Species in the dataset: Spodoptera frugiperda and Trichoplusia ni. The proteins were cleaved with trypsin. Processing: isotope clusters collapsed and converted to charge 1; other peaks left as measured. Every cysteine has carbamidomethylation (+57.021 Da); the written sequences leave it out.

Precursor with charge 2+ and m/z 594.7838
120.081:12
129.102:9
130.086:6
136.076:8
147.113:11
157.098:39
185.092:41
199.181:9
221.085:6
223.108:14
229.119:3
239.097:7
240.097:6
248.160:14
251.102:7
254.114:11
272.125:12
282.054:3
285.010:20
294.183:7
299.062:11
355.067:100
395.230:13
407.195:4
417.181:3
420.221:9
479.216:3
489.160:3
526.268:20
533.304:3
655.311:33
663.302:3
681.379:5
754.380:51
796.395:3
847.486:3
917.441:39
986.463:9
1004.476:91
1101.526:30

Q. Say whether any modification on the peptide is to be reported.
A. Modifications to report: none.

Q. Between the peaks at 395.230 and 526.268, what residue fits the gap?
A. They sit 131.038 apart, and that matches methionine (M) (residue mass 131.040).

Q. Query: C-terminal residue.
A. Lysine [K].

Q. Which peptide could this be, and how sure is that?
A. SPSYVEMFTK - 99%

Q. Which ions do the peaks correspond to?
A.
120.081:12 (F immonium)
129.102:9 (y1-H2O)
130.086:6 (y1-NH3)
136.076:8 (Y immonium)
147.113:11 (y1)
157.098:39 (a2)
185.092:41 (b2)
199.181:9 (none)
221.085:6 (none)
223.108:14 (SY-CO internal)
229.119:3 (VE internal)
239.097:7 (none)
240.097:6 (none)
248.160:14 (y2)
251.102:7 (SY internal)
254.114:11 (b3-H2O)
272.125:12 (b3)
282.054:3 (none)
285.010:20 (none)
294.183:7 (none)
299.062:11 (none)
355.067:100 (none)
395.230:13 (y3)
407.195:4 (none)
417.181:3 (b4-H2O)
420.221:9 (none)
479.216:3 (SYVE internal)
489.160:3 (none)
526.268:20 (y4)
533.304:3 (none)
655.311:33 (y5)
663.302:3 (b6)
681.379:5 (none)
754.380:51 (y6)
796.395:3 (none)
847.486:3 (none)
917.441:39 (y7)
986.463:9 (y8-H2O)
1004.476:91 (y8)
1101.526:30 (y9)